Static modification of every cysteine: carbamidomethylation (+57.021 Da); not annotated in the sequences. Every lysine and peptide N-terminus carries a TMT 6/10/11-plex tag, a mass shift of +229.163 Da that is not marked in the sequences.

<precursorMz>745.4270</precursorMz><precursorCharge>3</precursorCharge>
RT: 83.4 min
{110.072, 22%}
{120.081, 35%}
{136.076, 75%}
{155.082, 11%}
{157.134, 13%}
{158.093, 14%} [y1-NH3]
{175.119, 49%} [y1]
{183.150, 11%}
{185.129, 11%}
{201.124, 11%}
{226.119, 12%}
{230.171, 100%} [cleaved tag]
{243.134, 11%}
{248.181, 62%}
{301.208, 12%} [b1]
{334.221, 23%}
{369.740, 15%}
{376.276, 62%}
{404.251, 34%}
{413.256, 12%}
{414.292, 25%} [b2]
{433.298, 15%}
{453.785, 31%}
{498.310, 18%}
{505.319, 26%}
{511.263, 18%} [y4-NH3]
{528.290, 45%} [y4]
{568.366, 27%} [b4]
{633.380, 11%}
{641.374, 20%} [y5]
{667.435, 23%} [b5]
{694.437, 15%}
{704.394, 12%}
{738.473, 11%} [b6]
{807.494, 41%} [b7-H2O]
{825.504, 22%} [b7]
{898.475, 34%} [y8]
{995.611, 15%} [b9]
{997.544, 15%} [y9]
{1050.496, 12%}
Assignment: ALPGVASVAIEVGAEIPQQR
Assignment confidence: 0.99
Not ruled out: n/a
Modified residues: only the fixed ones; Calculated mass: 2233.2633 Da; Precursor mass error: -1.9 ppm; Matched intensity: 46%; Bonds covered: 12 of 19; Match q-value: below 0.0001; Protein match: Iron-sulfur cluster carrier protein (Synpcc7942_1105, Q31P84); Taxon: Synechococcus elongatus; Measured neutral mass: 2233.259 Da

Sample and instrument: Sample species: Synechococcus elongatus PCC 7942 = FACHB-805. Conditions of this sample: strain: PCC 7942. Digestion protease: trypsin. Instrument: Q Exactive HF.